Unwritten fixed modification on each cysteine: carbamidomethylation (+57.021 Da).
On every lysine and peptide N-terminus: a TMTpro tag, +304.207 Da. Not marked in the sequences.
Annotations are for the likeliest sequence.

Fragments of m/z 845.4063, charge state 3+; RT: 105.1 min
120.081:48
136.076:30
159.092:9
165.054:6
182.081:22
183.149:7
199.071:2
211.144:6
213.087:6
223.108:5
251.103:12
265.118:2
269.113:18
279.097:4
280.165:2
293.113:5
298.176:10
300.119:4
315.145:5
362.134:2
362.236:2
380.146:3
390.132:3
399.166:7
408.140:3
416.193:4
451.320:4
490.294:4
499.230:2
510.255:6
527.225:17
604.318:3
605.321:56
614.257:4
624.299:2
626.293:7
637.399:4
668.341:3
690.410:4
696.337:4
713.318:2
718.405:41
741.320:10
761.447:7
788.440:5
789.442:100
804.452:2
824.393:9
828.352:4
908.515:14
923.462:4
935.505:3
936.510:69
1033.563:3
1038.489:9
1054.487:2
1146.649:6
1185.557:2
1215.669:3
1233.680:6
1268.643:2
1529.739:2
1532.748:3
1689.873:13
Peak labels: y1 +Y = 182.081 | y2 +S = 269.113 | b1 +G = 362.236 | b2 +Q = 490.294 | b3 +D = 605.321 | b4 +L = 718.405 | b5 +A = 789.442 | b6 +F = 936.510 | b7 +P = 1033.563 | b8 +L = 1146.649 | b9 +S = 1233.680 | y2-H2O = 251.103 | y3-H2O = 380.146 | b9-H2O = 1215.669 | a4 = 690.410 | a5 = 761.447 | a6 = 908.515 | PL-CO internal = 183.149 | PL internal = 211.144 | PD internal = 213.087 | YE-CO internal = 265.118 | DY internal = 279.097 | PLS-H2O internal = 280.165 | YE internal = 293.113 | PLS internal = 298.176 | SPD internal = 300.119 | WQ internal = 315.145 | DYE-H2O internal = 390.132 | PDW internal = 399.166 | DYE internal = 408.140 | PLSPD internal = 510.255 | PDWQ internal = 527.225 | PDWQV internal = 626.293 | PLSPDW internal = 696.337 | PDWQVD internal = 741.320 | immonium F = 120.081 | immonium Y = 136.076 | immonium W = 159.092
Possible peptides:
  GQDLAFPLSPDWQVDYESY | 0.99
PTMs: only the fixed ones
Calculated mass: 2533.1974 Da
Mass error: -0.1 ppm
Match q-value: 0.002
Observed mass: 2533.197 Da
Order not fixed by the main ion series: P10-E17

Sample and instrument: Sample: Rattus norvegicus. The sample: material: hippocampus; time: aged (70 weeks old at start); tmt mix: ethanol gavage and water gavage rats; fraction: 20. Protease for the digest: trypsin. Source instrument: Q Exactive HF.